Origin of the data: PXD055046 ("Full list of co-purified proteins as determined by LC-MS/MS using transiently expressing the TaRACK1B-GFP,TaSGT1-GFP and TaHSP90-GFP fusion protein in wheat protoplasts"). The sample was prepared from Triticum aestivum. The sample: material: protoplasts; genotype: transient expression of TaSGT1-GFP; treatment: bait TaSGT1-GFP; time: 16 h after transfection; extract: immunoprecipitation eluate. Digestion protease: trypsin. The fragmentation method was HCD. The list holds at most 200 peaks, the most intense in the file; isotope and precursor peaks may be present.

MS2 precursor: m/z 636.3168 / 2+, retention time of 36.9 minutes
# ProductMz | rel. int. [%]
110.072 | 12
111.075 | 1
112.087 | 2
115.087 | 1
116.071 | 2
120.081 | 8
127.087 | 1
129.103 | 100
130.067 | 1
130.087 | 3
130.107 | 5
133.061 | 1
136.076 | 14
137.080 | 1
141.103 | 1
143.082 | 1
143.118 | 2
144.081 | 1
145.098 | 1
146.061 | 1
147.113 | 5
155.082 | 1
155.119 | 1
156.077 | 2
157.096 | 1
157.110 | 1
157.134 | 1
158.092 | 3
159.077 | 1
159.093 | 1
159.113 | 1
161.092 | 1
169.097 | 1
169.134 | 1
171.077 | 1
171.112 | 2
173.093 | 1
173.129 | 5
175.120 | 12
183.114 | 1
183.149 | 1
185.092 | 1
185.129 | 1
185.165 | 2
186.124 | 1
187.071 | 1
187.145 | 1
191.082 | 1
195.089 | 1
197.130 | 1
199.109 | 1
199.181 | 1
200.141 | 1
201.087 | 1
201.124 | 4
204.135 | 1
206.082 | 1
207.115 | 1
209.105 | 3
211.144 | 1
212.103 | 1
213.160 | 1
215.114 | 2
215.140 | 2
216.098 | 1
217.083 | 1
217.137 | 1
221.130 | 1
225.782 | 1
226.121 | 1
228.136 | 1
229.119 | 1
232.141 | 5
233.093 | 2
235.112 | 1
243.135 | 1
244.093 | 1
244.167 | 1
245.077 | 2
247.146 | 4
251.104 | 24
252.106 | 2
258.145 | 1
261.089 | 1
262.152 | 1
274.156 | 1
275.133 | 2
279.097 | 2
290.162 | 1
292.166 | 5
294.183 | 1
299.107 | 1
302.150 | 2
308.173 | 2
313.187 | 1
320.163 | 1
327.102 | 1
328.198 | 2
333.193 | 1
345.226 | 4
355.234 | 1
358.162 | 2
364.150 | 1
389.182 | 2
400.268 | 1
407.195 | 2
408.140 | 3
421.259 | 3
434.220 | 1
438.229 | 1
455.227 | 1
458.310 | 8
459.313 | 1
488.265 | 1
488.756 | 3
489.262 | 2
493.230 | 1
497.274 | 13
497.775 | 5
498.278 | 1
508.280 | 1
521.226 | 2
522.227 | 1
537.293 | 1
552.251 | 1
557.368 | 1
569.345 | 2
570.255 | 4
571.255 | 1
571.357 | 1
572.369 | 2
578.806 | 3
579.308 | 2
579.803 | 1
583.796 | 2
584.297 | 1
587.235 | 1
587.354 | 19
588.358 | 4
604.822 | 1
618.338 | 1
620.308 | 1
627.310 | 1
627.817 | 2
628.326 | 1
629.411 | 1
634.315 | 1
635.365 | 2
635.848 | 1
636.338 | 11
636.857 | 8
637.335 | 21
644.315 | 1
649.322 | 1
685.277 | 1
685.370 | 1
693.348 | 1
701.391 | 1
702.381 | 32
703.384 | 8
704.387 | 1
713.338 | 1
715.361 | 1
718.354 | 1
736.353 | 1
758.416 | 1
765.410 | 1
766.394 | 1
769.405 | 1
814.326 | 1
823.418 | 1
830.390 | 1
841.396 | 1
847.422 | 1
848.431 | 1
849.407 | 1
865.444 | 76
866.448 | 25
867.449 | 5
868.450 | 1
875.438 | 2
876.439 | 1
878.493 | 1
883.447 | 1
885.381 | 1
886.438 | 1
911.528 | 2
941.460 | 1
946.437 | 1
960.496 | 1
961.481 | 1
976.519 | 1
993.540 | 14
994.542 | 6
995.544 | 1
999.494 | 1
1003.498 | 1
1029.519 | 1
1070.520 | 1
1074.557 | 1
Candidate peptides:
1) DYKYDELLGR (99%)
Theoretical neutral mass: 1270.6194 Da
Mass error: -0.3 ppm
Intensity explained: 51%
Bond coverage: 9 of 9
Measured neutral mass: 1270.619 Da
Explained peaks:
865.444	y7
702.381	y6
866.448	y7 M+1
251.104	a2
587.354	y5
993.540	y8
136.076	imm Y
497.274	y8++
175.120	y1
703.384	y6 M+1
458.310	y4
994.542	y8 M+1
232.141	y2
292.166	YK internal
497.775	y8++ M+1
867.449	y7 M+2
570.255	b4
345.226	y3
588.358	y5 M+1
488.756	y8-NH3++
578.806	y9++
158.092	y1-NH3
408.140	YDE internal
521.226	YDEL internal
389.182	b3-H2O
279.097	b2
328.198	y3-NH3
358.162	DEL internal
112.087	imm R-NH3
407.195	b3
252.106	a2 M+1
579.308	y9++ M+1
245.077	DE internal
569.345	y5-H2O
171.112	LG internal
215.114	y2-NH3
143.118	LG-CO internal
489.262	y8-NH3++ M+1
215.140	EL-CO internal
552.251	b4-H2O
459.313	y4 M+1
627.310	parent-H2O++
488.265	y8-H2O++
243.135	EL internal
498.278	y8++ M+2
976.519	y8-NH3
137.080	imm Y M+1
217.083	DE-CO internal
571.255	b4 M+1
995.544	y8 M+2
522.227	YDEL internal M+1
157.110	y1-H2O
814.326	b6
704.387	y6 M+2
261.089	b2-H2O
294.183	y5++
868.450	y7 M+3